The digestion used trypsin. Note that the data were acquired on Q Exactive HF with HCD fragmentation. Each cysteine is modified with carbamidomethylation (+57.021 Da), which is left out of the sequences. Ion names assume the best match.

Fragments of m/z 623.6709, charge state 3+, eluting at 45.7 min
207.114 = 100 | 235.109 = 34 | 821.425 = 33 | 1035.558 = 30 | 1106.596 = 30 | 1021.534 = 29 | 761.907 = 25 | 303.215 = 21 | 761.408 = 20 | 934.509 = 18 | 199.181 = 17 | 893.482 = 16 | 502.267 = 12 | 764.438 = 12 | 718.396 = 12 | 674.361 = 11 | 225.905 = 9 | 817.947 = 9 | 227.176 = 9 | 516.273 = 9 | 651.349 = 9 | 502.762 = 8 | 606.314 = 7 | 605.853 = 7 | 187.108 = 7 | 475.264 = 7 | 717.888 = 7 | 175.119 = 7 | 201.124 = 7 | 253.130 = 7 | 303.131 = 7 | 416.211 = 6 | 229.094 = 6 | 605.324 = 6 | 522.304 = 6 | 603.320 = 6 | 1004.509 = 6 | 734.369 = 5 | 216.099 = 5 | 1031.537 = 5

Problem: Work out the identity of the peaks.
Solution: y1+ (175.119), y2+ (303.215), y4+ (475.264), y5+ (603.320), y6+ (674.361), y7+ (821.425), y8+ (934.509), y9+ (1035.558), y10+ (1106.596), y13++ (717.888), y14++ (761.408), y15++ (817.947), b2+ (235.109), b10-NH3+ (1031.537), a2+ (207.114), IS internal (201.124), TN internal (216.099), STN internal (303.131), ISTN internal (416.211), y13++ M+1 (718.396), y14++ M+1 (761.907)

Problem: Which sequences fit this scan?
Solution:
1. SFISTNLATIFAQGDKR	confident, 99%